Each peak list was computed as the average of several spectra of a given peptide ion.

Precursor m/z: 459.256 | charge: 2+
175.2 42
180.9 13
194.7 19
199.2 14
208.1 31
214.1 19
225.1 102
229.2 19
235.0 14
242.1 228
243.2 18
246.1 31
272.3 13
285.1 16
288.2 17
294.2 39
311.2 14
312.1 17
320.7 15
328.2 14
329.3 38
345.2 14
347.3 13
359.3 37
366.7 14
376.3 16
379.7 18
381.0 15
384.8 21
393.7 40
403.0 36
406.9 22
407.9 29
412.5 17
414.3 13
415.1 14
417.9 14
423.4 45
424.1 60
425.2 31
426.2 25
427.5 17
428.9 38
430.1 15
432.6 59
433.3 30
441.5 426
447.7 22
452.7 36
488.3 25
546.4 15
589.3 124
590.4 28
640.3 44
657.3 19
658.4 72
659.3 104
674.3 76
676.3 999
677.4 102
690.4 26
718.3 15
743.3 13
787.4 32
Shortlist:
1. LQSTELAR: secure
Share of listed intensity explained: 55% | Bonds covered: 6 of 7 | Organism: Schizosaccharomyces pombe
What each peak is: y1 175.2 | y2 246.1 | y3 359.3 | y4 488.3 | y5 589.3 | y6 676.3 | b2 242.1 | b3 329.3 | y6-H2O 658.4 | y6-NH3 659.3 | y7-NH3 787.4 | b2-NH3 225.1 | y5 isotope 590.4 | y6 isotope 677.4

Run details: In terms of species, the sample is from Schizosaccharomyces pombe. The technique used to fragment the peptides was CID. MS2 resolution: low (0.5 m/z tolerance).